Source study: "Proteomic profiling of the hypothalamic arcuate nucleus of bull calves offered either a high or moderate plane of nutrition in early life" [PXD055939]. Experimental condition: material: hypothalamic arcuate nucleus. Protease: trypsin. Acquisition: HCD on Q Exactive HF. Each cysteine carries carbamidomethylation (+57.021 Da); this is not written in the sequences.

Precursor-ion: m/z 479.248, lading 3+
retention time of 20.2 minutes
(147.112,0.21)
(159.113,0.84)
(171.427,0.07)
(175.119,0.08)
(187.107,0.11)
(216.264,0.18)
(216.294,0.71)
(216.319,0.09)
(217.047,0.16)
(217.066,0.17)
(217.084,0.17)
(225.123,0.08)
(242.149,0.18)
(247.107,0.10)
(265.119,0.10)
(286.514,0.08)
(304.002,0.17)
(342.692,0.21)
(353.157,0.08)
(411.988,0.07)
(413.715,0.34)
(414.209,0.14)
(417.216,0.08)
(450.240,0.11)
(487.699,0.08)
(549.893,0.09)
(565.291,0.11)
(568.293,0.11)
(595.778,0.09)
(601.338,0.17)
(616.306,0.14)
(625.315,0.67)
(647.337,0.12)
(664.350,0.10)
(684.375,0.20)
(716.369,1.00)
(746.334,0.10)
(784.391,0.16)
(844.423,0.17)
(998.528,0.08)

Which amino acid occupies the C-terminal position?
It is lysine (K).

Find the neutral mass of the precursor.
1434.722 Da; that is (m/z − 1.00728) times 3.

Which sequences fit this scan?
SVGGHTLHAGSEGVK
Confidence: near certain, 99%

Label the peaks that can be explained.
159.11 = a2 | 625.32 = y13++ | 147.11 = y1 | 784.39 = y8 | 616.31 = y13-H2O++ | 647.34 = y7 | 187.11 = b2 | 568.29 = y11++ | 595.78 = b13++ | 353.16 = int. GGHT | 998.53 = y10